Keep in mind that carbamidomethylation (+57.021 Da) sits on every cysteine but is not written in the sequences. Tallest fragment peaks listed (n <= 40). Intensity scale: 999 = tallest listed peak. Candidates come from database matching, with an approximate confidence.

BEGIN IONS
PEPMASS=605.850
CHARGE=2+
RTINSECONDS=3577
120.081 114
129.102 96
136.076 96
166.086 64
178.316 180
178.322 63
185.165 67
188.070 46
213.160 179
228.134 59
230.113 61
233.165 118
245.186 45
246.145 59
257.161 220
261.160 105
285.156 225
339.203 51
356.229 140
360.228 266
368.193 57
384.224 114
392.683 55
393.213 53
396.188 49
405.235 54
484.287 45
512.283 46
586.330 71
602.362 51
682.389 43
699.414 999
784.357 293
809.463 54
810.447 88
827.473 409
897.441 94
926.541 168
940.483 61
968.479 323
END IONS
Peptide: GGGLVQPGGSLRL, 0.90
Modifications: none | Molecular formula: C52H91N17O16 | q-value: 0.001 | Measured neutral mass: 1209.685 Da
Fragment annotation: {"602.362": "y6", "699.414": "y7", "827.473": "y8", "926.541": "y9", "285.156": "b4", "384.224": "b5", "512.283": "b6", "682.389": "y7-NH3", "809.463": "y8-H2O", "810.447": "y8-NH3", "405.235": "y8-H2O++", "257.161": "a4", "356.229": "a5", "484.287": "a6", "185.165": "int(LV-CO)", "213.160": "int(LV)", "228.134": "int(VQ)"}

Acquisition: Species sampled: Homo sapiens. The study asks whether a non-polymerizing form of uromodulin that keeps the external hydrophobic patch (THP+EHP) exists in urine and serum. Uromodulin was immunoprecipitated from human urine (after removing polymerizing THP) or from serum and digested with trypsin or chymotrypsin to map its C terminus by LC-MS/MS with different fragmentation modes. The sample: method: Orbitrap Fusion Lumos, chymotrypsin digest, EThcD. The peptides come from proteins digested with chymotrypsin. Fragmentation | HCD.